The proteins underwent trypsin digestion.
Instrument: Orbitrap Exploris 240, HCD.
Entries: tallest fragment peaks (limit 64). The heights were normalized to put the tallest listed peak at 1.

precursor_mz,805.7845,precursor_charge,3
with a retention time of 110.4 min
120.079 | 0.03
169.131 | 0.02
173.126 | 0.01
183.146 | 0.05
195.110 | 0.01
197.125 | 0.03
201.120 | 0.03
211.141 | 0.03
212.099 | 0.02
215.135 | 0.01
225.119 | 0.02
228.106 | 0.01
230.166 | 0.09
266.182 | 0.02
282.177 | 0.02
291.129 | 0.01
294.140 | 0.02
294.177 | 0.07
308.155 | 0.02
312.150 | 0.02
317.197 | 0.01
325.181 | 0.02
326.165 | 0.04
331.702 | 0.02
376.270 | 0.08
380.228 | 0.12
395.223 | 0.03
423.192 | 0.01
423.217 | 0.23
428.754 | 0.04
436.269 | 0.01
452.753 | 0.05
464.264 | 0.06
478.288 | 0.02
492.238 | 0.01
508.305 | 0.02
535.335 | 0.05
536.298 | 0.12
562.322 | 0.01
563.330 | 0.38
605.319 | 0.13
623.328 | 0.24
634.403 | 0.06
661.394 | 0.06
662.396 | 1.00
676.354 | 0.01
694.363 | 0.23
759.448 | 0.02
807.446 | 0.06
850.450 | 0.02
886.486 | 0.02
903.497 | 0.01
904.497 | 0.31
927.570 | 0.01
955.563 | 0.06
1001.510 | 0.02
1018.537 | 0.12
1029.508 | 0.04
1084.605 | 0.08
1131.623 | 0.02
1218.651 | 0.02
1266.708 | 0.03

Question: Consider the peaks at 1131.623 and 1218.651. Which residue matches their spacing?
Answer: Difference 87.028, in line with serine (S) (residue mass 87.032).

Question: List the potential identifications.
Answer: [+229.1629]-SFVVPPVELSINPLASC[+57.0215]K[+229.1629]
Posterior probability: 99%

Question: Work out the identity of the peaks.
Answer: 662.396 -> b4, 563.330 -> b3, 904.497 -> y6, 623.328 -> y3, 694.363 -> y4, 423.217 -> PPVE internal, 605.319 -> y3-H2O, 536.298 -> y2, 1018.537 -> y7, 230.166 -> whole tag, 1084.605 -> b8, 376.270 -> y1, 294.177 -> VPP internal, 464.264 -> b2, 955.563 -> b7, 807.446 -> y5, 634.403 -> a4, 183.146 -> PL-CO internal, 452.753 -> y6++, 535.335 -> a3, 326.165 -> PVE internal, 1266.708 -> b10-H2O, 211.141 -> PL internal, 120.079 -> immonium F, 395.223 -> y5-H2O++, 201.120 -> LS internal, 197.125 -> VP internal, 759.448 -> b5, 308.155 -> PVE-H2O internal, 325.181 -> INP internal, 1218.651 -> y9, 169.131 -> VP-CO internal, 212.099 -> NP internal, 886.486 -> y6-H2O, 1001.510 -> y7-NH3, 1131.623 -> y8, 282.177 -> PLA internal, 173.126 -> LS-CO internal, 195.110 -> PP internal, 317.197 -> b1, 927.570 -> a7, 436.269 -> a2, 676.354 -> y4-H2O

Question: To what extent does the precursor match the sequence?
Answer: The calculated value is m/z 805.7956, and the resulting error is -13.7 ppm.

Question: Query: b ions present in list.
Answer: b1, b2, b3, b4, b5, b7 and b8.